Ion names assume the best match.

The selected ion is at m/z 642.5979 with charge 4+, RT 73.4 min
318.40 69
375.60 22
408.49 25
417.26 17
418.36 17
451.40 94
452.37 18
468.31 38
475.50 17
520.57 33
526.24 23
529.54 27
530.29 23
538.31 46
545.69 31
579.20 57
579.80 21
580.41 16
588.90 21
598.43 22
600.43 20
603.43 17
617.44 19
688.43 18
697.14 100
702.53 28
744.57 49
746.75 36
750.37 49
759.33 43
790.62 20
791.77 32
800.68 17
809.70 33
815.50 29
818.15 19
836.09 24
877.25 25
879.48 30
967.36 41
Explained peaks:
451.40  y1 +K(+304.21)
538.31  y2 +S
318.40  y3^2+ +P
750.37  y4 +D
879.48  y5 +E
697.14  y10^2+
746.75  y11^2+ +V
877.25  y14^2+ +SSS
468.31  b1 +(+304.21)-Y
744.57  b3 +YI
815.50  b4 +A
702.53  b10^2+
759.33  b11^2+ +I
809.70  b12^2+ +T
967.36  b15^2+ +AED
617.44  y3-H2O
800.68  b12-H2O^2+
836.09  b13-H2O^2+
603.43  a2
452.37  y1 isotope
Best candidate: (+304.21)-YYIASSSVLDITAEDPSK(+304.21)
Confidence: 99%
Next best: none found
PTMs: an iTRAQ 8-plex tag on the N-terminus and an iTRAQ 8-plex tag on K18 | Calculated mass: 2566.3628 Da | Precursor error: -0.1 ppm | Share of listed intensity explained: 63% | Bond coverage: 13 of 17 | Neutral mass: 2566.362 Da | Residues the ladder does not order: Y2-I3, L9-D10

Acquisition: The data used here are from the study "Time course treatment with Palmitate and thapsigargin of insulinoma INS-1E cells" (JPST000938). The sample was sourced from Rattus rattus. Conditions of this sample: material: INS-1E insulinoma cells; strain: INS-1E. Proteolytic enzyme: trypsin. Setup: LTQ Orbitrap Velos, CID. The fragment scans are low resolution (about ±0.5 m/z).